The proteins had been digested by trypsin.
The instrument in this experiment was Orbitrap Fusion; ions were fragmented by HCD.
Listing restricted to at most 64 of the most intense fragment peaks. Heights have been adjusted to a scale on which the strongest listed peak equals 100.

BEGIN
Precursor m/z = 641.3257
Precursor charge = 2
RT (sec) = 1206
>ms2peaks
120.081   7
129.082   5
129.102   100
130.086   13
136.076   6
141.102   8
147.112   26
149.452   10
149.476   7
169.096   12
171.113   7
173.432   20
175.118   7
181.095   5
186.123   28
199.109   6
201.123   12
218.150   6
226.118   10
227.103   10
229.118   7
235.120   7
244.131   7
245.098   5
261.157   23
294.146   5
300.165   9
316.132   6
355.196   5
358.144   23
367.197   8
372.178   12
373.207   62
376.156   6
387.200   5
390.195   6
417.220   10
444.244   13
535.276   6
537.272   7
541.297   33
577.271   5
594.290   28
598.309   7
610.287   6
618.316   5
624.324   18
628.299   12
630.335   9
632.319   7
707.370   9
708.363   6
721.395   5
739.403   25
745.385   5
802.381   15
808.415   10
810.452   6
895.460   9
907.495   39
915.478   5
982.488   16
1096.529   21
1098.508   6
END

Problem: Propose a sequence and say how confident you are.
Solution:
- GKNSSTLGFENK 0.99

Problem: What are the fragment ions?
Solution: 147.112 = y1 +K | 261.157 = y2 +N | 390.195 = y3 +E | 537.272 = y4 +F | 594.290 = y5 +G | 707.370 = y6 +L | 808.415 = y7 +T | 895.460 = y8 +S | 982.488 = y9 +S | 1096.529 = y10 +N | 186.123 = b2 +GK | 300.165 = b3 +N | 387.200 = b4 +S | 745.385 = b8 | 129.102 = y1-18 | 130.086 = y1-17 | 244.131 = y2-17 | 577.271 = y5-17 | 169.096 = b2-17 | 632.319 = prec-18(2+) | 120.081 = imm(F)
Probable second peptide in the scan: EVM(+15.99)PAPTPAPEK/2 at m/z 641.82, with 229.118 = b2 | 373.207 = y3 | 376.156 = b3 | 444.244 = y4 | 541.297 = y5 | 739.403 = y7 | 907.495 = y9